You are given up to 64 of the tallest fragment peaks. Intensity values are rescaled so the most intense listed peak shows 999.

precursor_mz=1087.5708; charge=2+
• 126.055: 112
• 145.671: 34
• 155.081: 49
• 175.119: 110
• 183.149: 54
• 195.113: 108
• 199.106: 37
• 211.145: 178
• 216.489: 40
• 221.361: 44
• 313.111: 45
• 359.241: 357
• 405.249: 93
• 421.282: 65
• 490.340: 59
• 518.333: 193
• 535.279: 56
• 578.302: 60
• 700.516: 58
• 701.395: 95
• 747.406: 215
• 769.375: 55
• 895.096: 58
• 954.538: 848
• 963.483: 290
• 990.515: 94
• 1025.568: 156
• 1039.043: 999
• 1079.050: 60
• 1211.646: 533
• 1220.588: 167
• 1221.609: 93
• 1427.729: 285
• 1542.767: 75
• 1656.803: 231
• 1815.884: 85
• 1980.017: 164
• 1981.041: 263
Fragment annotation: y21²⁺ = 1039.043; y10 = 954.538; y12 = 1211.646; y3 = 359.241; b10 = 963.483; y14 = 1427.729; y17 = 1656.803; b8 = 747.406; b5 = 518.333; PL internal = 211.145; b12 = 1220.588; y20 = 1980.017; y11 = 1025.568; y1 = 175.119; b2 = 195.113; y7 = 701.395; y20²⁺ = 990.515; b4 = 405.249; b19 = 1815.884; y15 = 1542.767; PPLL internal = 421.282; p-NH3²⁺ = 1079.050; a5 = 490.340; PL-CO internal = 183.149; PG internal = 155.081
Sequences that fit:
  PPPLLGGDTDWAPGVGAVDLAR 0.99
Modified residues: none
Elemental formula: C98H152N26O30
Precursor mass error: +4.7 ppm
Explained intensity: 85%
Species: Homo sapiens
Neutral mass: 2173.127 Da
Order not shown by the fragments: P3-L4, T9-D10, P13-V15, G16-D19, L20-A21

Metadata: The sample derives from Homo sapiens. Fragmented using HCD.